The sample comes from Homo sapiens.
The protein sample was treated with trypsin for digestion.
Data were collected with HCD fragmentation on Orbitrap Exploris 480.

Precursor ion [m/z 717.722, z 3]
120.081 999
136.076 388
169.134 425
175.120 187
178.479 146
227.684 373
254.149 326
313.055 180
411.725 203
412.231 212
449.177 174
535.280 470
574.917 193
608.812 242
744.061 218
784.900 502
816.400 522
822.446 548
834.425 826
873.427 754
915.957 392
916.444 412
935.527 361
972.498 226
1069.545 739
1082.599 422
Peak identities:
ion	m/z
y1	175.120
y7	816.400
y8	873.427
y9	972.498
y10	1069.545
y10²⁺	535.280
y11²⁺	608.812
b2	254.149
b8	822.446
b8²⁺	411.725
b9	935.527
b10	1082.599
F immonium	120.081
Match: (carb)-LPKGPSQALFPVGPVTPSC(cam)R (less likely)
Measured neutral mass: 2150.144 Da